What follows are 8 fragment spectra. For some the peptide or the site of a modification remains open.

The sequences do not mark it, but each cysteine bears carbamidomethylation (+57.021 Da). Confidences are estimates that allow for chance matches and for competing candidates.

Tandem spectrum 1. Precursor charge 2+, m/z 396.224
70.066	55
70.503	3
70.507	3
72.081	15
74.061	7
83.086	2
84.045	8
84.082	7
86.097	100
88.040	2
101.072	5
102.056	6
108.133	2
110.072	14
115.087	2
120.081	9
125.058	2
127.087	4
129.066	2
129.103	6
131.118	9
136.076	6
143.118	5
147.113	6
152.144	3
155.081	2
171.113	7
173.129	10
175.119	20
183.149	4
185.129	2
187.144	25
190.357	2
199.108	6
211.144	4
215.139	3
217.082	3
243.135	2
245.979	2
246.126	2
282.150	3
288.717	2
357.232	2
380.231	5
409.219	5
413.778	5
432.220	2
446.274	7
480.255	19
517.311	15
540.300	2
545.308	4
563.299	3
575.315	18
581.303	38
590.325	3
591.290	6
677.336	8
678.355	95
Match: IPTAAYR
Match probability: 0.70
Alternatives: none
Observed mass: 790.433 Da
What each peak is:
70.066	55	imm(P)
70.503	3	n/a
70.507	3	n/a
72.081	15	n/a
74.061	7	imm(T)
83.086	2	n/a
84.045	8	n/a
84.082	7	n/a
86.097	100	imm(L/I)
88.040	2	n/a
101.072	5	n/a
102.056	6	n/a
108.133	2	n/a
110.072	14	n/a
115.087	2	n/a
120.081	9	n/a
125.058	2	n/a
127.087	4	n/a
129.066	2	n/a
129.103	6	n/a
131.118	9	n/a
136.076	6	imm(Y)
143.118	5	n/a
147.113	6	n/a
152.144	3	n/a
155.081	2	n/a
171.113	7	internal-PT-CO
173.129	10	n/a
175.119	20	y1
183.149	4	a2
185.129	2	n/a
187.144	25	n/a
190.357	2	n/a
199.108	6	internal-PT
211.144	4	b2
215.139	3	n/a
217.082	3	n/a
243.135	2	n/a
245.979	2	n/a
246.126	2	n/a
282.150	3	y5-H2O++
288.717	2	n/a
357.232	2	n/a
380.231	5	n/a
409.219	5	y3
413.778	5	n/a
432.220	2	n/a
446.274	7	n/a
480.255	19	y4
517.311	15	n/a
540.300	2	n/a
545.308	4	n/a
563.299	3	n/a
575.315	18	n/a
581.303	38	y5
590.325	3	n/a
591.290	6	n/a
677.336	8	n/a
678.355	95	y6

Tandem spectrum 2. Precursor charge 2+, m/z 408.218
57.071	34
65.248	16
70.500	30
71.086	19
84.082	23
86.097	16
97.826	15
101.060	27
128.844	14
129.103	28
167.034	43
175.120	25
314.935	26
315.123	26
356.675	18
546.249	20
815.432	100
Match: unknown
Observed mass: 814.421 Da

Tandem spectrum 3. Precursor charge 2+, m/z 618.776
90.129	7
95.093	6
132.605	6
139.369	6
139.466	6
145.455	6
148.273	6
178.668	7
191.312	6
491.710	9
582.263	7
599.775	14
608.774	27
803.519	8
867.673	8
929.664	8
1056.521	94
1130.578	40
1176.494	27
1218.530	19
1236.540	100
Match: no confident match
Observed mass: 1235.537 Da

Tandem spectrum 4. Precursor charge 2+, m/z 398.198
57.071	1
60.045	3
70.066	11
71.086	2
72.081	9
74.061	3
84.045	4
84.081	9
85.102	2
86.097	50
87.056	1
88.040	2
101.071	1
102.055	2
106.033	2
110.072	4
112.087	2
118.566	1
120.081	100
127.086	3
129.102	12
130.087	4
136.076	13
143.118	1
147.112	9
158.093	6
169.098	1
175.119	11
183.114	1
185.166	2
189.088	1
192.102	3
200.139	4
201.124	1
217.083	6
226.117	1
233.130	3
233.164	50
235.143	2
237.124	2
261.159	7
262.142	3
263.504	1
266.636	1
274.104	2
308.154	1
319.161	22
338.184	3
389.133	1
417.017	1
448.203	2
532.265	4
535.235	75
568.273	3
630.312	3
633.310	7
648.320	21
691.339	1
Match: FLSEGDK
Match probability: 0.95
Alternatives: none
Observed mass: 794.381 Da
What each peak is:
57.071	1	n/a
60.045	3	imm(S)
70.066	11	n/a
71.086	2	n/a
72.081	9	n/a
74.061	3	n/a
84.045	4	imm(E-H2O)
84.081	9	imm(K-NH3)
85.102	2	n/a
86.097	50	imm(L/I)
87.056	1	n/a
88.040	2	imm(D)
101.071	1	n/a
102.055	2	imm(E)
106.033	2	n/a
110.072	4	n/a
112.087	2	n/a
118.566	1	n/a
120.081	100	imm(F)
127.086	3	n/a
129.102	12	y1-H2O
130.087	4	y1-NH3
136.076	13	n/a
143.118	1	n/a
147.112	9	y1
158.093	6	n/a
169.098	1	n/a
175.119	11	n/a
183.114	1	internal-LS-H2O
185.166	2	n/a
189.088	1	internal-SE-CO
192.102	3	n/a
200.139	4	n/a
201.124	1	internal-LS
217.083	6	internal-SE
226.117	1	n/a
233.130	3	n/a
233.164	50	a2
235.143	2	n/a
237.124	2	n/a
261.159	7	b2
262.142	3	y2
263.504	1	n/a
266.636	1	n/a
274.104	2	internal-SEG
308.154	1	n/a
319.161	22	y3
338.184	3	n/a
389.133	1	n/a
417.017	1	n/a
448.203	2	y4
532.265	4	n/a
535.235	75	y5
568.273	3	n/a
630.312	3	y6-H2O
633.310	7	n/a
648.320	21	y6
691.339	1	n/a

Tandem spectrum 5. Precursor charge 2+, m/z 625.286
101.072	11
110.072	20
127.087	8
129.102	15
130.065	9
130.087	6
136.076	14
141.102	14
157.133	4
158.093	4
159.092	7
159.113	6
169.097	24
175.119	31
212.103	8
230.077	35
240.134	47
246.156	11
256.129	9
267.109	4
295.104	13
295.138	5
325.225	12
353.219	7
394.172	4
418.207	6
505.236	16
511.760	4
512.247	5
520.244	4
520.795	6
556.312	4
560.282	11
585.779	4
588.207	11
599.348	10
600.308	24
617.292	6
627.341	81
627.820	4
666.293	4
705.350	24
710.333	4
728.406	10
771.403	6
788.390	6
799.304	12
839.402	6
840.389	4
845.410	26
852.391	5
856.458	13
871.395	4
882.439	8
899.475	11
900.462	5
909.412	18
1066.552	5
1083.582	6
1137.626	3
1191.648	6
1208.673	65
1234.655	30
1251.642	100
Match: no confident match
Observed mass: 1248.557 Da

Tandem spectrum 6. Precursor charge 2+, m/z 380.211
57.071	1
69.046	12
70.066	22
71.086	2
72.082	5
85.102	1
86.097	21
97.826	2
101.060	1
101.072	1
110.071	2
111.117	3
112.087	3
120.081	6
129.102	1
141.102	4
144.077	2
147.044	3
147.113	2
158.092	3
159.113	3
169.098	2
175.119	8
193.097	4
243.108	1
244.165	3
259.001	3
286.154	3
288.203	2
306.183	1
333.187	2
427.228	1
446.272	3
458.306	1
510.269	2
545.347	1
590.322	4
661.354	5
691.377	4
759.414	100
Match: unidentified
Observed mass: 758.407 Da

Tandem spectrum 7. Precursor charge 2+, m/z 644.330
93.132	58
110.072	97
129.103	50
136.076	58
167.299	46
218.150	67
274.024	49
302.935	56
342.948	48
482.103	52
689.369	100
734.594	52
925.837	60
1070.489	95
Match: unidentified
Observed mass: 1286.645 Da

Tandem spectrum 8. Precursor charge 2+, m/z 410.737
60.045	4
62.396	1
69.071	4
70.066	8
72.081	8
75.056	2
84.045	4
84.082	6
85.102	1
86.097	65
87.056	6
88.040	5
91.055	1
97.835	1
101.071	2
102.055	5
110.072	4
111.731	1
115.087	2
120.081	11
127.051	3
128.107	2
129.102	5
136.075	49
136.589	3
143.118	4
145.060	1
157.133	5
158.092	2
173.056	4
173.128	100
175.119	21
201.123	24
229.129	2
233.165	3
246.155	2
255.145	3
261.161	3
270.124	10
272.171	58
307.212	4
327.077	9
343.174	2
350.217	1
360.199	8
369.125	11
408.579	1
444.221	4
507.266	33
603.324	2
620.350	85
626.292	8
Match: SILFNAR
Match probability: 0.85
Alternatives: none
Observed mass: 819.459 Da
What each peak is:
60.045	4	a1
62.396	1	n/a
69.071	4	n/a
70.066	8	n/a
72.081	8	n/a
75.056	2	n/a
84.045	4	n/a
84.082	6	n/a
85.102	1	n/a
86.097	65	imm(L/I)
87.056	6	imm(N)
88.040	5	n/a
91.055	1	n/a
97.835	1	n/a
101.071	2	n/a
102.055	5	n/a
110.072	4	n/a
111.731	1	n/a
115.087	2	n/a
120.081	11	imm(F)
127.051	3	n/a
128.107	2	n/a
129.102	5	n/a
136.075	49	n/a
136.589	3	n/a
143.118	4	n/a
145.060	1	n/a
157.133	5	n/a
158.092	2	y1-NH3
173.056	4	n/a
173.128	100	a2
175.119	21	y1
201.123	24	b2
229.129	2	y2-NH3
233.165	3	internal-LF-CO
246.155	2	y2
255.145	3	n/a
261.161	3	internal-LF
270.124	10	n/a
272.171	58	n/a
307.212	4	n/a
327.077	9	n/a
343.174	2	y3-NH3
350.217	1	n/a
360.199	8	y3
369.125	11	n/a
408.579	1	n/a
444.221	4	n/a
507.266	33	y4
603.324	2	y5-NH3
620.350	85	y5
626.292	8	n/a

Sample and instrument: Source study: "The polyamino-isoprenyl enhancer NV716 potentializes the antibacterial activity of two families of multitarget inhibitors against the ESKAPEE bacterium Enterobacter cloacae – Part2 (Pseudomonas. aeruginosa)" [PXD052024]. This sample is of Pseudomonas aeruginosa BWHPSA046 origin. The peptides result from digestion with trypsin. Data acquired on Q Exactive Plus. Processing: isotope clusters collapsed and converted to charge 1; other peaks left as measured.